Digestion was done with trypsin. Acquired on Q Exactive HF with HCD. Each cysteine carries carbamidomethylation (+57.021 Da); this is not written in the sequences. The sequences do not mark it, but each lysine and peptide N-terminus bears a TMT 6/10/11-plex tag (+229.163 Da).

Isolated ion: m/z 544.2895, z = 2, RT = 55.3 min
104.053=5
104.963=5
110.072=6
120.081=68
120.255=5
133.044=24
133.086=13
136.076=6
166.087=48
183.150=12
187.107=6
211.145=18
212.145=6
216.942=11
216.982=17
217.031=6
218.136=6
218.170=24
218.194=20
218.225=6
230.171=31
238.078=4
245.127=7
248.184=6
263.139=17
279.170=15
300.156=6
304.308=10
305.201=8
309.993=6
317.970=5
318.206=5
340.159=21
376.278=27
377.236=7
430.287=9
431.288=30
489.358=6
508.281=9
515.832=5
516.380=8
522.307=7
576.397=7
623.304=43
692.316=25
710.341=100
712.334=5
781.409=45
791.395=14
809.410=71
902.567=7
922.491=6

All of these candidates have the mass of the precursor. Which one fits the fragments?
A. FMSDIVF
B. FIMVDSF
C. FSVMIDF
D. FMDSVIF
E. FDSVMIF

Answer D: FMDSVIF. b and y ions with a match: 5 for A, 3 for B, 3 for C, 8 for D and 5 for E.

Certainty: 98%
Fragment ions:
| m/z | ion |
|---|---|
| 710.341 | b4 |
| 809.410 | b5 |
| 120.081 | immonium F |
| 166.087 | y1 |
| 781.409 | a5 |
| 623.304 | b3 |
| 230.171 | whole tag |
| 279.170 | y2 |
| 791.395 | b5-H2O |
| 508.281 | b2 |
| 377.236 | b1 |
| 922.491 | b6 |
| 187.107 | int SV |
| 104.053 | immonium M |